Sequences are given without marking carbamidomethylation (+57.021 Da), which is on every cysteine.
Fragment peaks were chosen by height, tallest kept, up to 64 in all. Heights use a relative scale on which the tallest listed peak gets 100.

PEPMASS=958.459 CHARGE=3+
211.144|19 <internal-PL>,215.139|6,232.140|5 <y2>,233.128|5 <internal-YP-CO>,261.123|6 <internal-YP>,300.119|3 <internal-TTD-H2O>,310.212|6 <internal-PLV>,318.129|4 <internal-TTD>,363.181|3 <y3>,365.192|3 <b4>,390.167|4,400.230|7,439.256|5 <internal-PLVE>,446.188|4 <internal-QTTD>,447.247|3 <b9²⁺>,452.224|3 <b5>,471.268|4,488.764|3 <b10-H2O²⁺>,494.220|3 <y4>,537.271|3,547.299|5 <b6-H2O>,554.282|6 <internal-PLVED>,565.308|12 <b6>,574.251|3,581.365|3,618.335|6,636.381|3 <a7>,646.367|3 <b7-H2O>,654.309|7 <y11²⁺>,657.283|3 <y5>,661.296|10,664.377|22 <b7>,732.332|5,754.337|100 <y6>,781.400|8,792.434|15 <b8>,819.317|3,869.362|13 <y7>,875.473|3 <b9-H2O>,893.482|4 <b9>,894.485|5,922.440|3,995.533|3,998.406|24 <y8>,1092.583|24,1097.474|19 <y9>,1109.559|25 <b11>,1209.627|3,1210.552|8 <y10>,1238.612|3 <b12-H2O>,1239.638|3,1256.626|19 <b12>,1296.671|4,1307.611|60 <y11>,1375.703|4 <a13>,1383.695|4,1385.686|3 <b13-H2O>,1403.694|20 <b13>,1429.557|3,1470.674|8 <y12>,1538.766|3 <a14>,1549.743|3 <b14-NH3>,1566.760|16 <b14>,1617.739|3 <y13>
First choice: HGGLSLVQTTDFFYPLVEDPYMMGR
ID confidence: almost certain
Lower-ranked matches: none
Calculated monoisotopic mass: 2872.3564 Da
Backbone bonds with an ion: 19 of 24
Order taken from the database: H1-L4, T10-D11, G24-R25

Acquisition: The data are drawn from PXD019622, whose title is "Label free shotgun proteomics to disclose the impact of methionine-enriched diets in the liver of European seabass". The sample was sourced from Dicentrarchus labrax. Experimental condition: material: liver; time: 85 days of feeding. Proteins were proteolysed with trypsin. Instrument used: Q Exactive.